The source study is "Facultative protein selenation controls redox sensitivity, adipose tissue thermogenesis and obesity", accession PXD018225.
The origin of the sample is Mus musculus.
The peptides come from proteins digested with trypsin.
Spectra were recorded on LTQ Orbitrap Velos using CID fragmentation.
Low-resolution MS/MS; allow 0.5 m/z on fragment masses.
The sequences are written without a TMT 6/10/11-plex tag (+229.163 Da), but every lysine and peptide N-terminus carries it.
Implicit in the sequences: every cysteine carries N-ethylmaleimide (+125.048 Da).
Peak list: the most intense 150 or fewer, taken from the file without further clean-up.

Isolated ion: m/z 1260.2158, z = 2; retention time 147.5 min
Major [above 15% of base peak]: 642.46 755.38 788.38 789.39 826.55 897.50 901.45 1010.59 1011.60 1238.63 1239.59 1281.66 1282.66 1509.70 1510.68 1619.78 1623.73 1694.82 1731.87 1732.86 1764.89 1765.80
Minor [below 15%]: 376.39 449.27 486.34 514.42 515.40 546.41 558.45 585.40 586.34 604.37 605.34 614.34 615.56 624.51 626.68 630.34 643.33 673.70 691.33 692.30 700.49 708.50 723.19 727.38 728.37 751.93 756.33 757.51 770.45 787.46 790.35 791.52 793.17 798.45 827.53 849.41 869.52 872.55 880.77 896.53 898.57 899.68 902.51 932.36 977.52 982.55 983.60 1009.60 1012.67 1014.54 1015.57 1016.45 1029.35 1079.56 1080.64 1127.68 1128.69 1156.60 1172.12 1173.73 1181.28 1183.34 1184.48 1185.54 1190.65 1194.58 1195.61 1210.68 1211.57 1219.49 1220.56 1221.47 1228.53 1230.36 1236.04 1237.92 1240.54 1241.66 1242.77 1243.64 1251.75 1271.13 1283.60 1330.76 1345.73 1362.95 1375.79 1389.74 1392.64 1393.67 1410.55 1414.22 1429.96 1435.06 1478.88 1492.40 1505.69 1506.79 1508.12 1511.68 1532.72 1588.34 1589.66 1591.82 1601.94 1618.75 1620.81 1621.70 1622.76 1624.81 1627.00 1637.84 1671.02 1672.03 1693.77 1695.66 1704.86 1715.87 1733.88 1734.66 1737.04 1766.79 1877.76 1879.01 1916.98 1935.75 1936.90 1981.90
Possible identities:
* LGNAGIAALCPGLLLPSCK (almost certain)
Mass error: +4.5 ppm
Matched intensity: 57%
Backbone bonds with an ion: 13 of 18
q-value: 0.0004
Protein: Ribonuclease inhibitor (Rnh1, Q91VI7)
Location: 234-252
Neutral mass: 2518.417 Da
Marked peaks: 585.40 is b4, 604.37 is y2, 642.46 is b5, 643.33 is b5 isotope, 691.33 is y3, 727.38 is a6, 755.38 is b6, 756.33 is b6 isotope, 770.45 is y4-H2O, 788.38 is y4, 789.39 is y4 isotope, 826.55 is b7, 827.53 is b7 isotope, 869.52 is a8, 897.50 is b8, 898.57 is b8 isotope, 901.45 is y5, 902.51 is y5 isotope, 982.55 is a9, 1010.59 is b9, 1011.60 is b9 isotope, 1014.54 is y6, 1015.57 is y6 isotope, 1210.68 is a10, 1238.63 is b10, 1281.66 is y9, 1282.66 is y9 isotope, 1392.64 is b12, 1505.69 is b13, 1506.79 is b13 isotope, 1509.70 is y10, 1618.75 is b14, 1622.76 is y11, 1693.77 is y12, 1731.87 is b15, 1764.89 is y13